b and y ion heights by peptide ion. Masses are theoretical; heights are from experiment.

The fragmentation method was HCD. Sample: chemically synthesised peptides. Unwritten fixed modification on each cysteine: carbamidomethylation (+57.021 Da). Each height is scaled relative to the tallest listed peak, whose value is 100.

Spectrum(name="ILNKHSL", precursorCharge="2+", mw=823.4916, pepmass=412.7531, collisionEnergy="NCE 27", peakList=[(110.071, 6, "Imm-H"), (132.102, 4, "y1"), (219.134, 23, "y2"), (227.175, 27, "b2"), (299.669, 8, "y5++"), (303.690, 3, "b5++"), (341.218, 2, "b3"), (347.206, 27, "b6++"), (484.288, 14, "y4"), (598.331, 100, "y5"), (606.372, 5, "b5"), (693.404, 18, "b6"), (711.415, 100, "y6")])

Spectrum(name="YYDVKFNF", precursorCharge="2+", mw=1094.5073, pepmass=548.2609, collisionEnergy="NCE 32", peakList=[(166.086, 27, "y1"), (280.129, 10, "y2"), (327.134, 27, "b2"), (427.198, 14, "y3"), (442.161, 37, "b3"), (541.229, 5, "b4"), (555.293, 74, "y4"), (654.361, 48, "y5"), (769.388, 100, "y6"), (816.393, 8, "b6"), (930.436, 6, "b7"), (932.451, 40, "y7")])

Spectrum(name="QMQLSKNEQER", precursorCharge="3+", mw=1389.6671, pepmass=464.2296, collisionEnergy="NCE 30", peakList=[(175.119, 20, "y1"), (260.106, 18, "b2"), (304.162, 14, "y2"), (338.156, 2, "y5++"), (388.165, 3, "b3"), (402.204, 26, "y6++"), (432.220, 36, "y3"), (445.720, 70, "y7++"), (502.262, 48, "y8++"), (561.263, 46, "y4"), (566.291, 16, "y9++"), (631.812, 12, "y10++"), (675.306, 100, "y5"), (803.401, 16, "y6"), (890.433, 28, "y7"), (1003.517, 6, "y8")])

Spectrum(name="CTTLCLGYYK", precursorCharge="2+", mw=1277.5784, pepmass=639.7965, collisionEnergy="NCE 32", peakList=[(147.113, 28, "y1"), (262.086, 46, "b2"), (310.176, 44, "y2"), (363.133, 19, "b3"), (402.191, 3, "y6++"), (473.239, 20, "y3"), (476.217, 4, "b4"), (530.261, 63, "y4"), (636.248, 3, "b5"), (643.345, 39, "y5"), (803.376, 100, "y6"), (916.460, 60, "y7"), (1017.507, 99, "y8"), (1118.555, 18, "y9")])

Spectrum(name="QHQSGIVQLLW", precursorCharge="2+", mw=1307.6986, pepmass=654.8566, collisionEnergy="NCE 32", peakList=[(205.097, 77, "y1"), (266.125, 9, "b2"), (318.181, 54, "y2"), (326.164, 5, "b6++"), (375.698, 33, "b7++"), (394.183, 9, "b3"), (431.265, 1, "y3"), (439.728, 66, "b8++"), (481.215, 3, "b4"), (496.270, 15, "b9++"), (538.237, 9, "b5"), (651.321, 83, "b6"), (750.389, 66, "b7"), (878.448, 100, "b8"), (991.532, 68, "b9"), (1104.616, 17, "b10")])

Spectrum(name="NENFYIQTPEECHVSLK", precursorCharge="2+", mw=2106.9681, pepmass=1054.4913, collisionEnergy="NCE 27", peakList=[(147.113, 2, "y1"), (244.093, 24, "b2"), (347.229, 13, "y3"), (358.136, 23, "b3"), (446.297, 5, "y4"), (505.204, 39, "b4"), (583.356, 7, "y5"), (668.267, 29, "b5"), (743.387, 6, "y6"), (781.352, 13, "b6"), (802.393, 5, "y13++"), (872.429, 5, "y7"), (875.927, 7, "y14++"), (909.410, 5, "b7"), (932.949, 5, "y15++"), (981.439, 4, "b16++"), (1010.458, 9, "b8"), (1098.525, 100, "y9"), (1199.573, 56, "y10"), (1327.631, 44, "y11"), (1440.715, 58, "y12"), (1603.778, 31, "y13"), (1750.847, 5, "y14"), (1761.754, 4, "b14"), (1864.890, 3, "y15")])

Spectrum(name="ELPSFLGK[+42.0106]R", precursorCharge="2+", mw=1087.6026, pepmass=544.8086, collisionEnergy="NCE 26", peakList=[(243.134, 5, "b2"), (402.246, 10, "y3"), (423.745, 100, "y7++"), (480.287, 1, "y8++"), (515.330, 7, "y4"), (662.398, 6, "y5"), (749.430, 7, "y6"), (846.483, 21, "y7")])

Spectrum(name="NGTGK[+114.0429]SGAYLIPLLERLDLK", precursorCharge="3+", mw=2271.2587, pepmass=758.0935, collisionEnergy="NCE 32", peakList=[(147.113, 7, "y1"), (172.072, 3, "b2"), (260.197, 21, "y2"), (273.119, 4, "b3"), (475.720, 2, "b9++"), (548.840, 41, "y9++"), (572.279, 4, "b5"), (605.382, 5, "y10++"), (644.409, 3, "y5"), (659.311, 2, "b6"), (743.456, 2, "y12++"), (773.452, 4, "y6"), (787.369, 4, "b8"), (807.485, 6, "y14++"), (851.001, 15, "y15++"), (886.536, 9, "y7"), (950.433, 13, "b9"), (972.070, 4, "y16++"), (999.620, 6, "y8"), (1000.581, 10, "y17++"), (1063.517, 18, "b10"), (1096.672, 100, "y9"), (1176.601, 6, "b11"), (1209.757, 7, "y10")])

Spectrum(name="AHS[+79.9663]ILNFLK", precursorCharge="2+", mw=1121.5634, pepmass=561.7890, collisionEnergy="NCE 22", peakList=[(147.113, 25, "y1"), (209.103, 100, "b2"), (260.197, 10, "y2"), (376.102, 13, "b3"), (407.265, 14, "y3"), (488.736, 5, "b8++"), (489.186, 7, "b4"), (521.308, 22, "y4"), (526.270, 62, "y8++"), (602.270, 16, "b5"), (634.392, 23, "y5"), (716.313, 11, "b6"), (747.476, 17, "y6"), (863.381, 21, "b7"), (914.475, 100, "y7"), (976.465, 26, "b8")])

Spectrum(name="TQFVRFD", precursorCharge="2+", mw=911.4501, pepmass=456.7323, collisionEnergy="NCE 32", peakList=[(134.045, 2, "y1"), (230.114, 22, "b2"), (281.113, 4, "y2"), (377.182, 2, "b3"), (437.214, 12, "y3"), (536.283, 23, "y4"), (632.352, 1, "b5"), (683.351, 100, "y5"), (811.410, 4, "y6")])

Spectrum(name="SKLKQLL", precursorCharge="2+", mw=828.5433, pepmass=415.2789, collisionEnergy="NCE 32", peakList=[(132.102, 100, "y1"), (216.134, 88, "b2"), (229.160, 2, "b4++"), (245.186, 29, "y2"), (293.190, 19, "b5++"), (329.218, 41, "b3"), (349.732, 20, "b6++"), (371.763, 18, "y6++"), (373.245, 28, "y3"), (457.313, 29, "b4"), (501.340, 52, "y4"), (585.372, 57, "b5"), (614.424, 60, "y5"), (698.456, 30, "b6"), (742.519, 4, "y6")])

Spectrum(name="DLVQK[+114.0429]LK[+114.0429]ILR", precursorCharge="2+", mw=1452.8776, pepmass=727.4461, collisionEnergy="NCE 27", peakList=[(175.119, 36, "y1"), (229.118, 49, "b2"), (288.203, 34, "y2"), (328.187, 29, "b3"), (401.287, 40, "y3"), (456.245, 4, "b4"), (563.856, 48, "y7++"), (613.391, 100, "y8++"), (643.425, 44, "y4"), (669.933, 24, "y9++"), (698.383, 19, "b5"), (756.509, 61, "y5"), (811.467, 12, "b6"), (998.647, 54, "y6"), (1053.605, 20, "b7"), (1126.705, 71, "y7"), (1166.689, 20, "b8"), (1225.774, 13, "y8"), (1279.773, 22, "b9")])

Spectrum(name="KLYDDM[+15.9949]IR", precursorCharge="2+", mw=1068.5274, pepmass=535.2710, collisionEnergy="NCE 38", peakList=[(175.119, 43, "y1"), (242.186, 20, "b2"), (288.203, 11, "y2"), (405.250, 6, "b3"), (435.238, 20, "y3"), (550.265, 29, "y4"), (635.304, 6, "b5"), (665.292, 31, "y5"), (828.356, 100, "y6"), (941.440, 46, "y7")])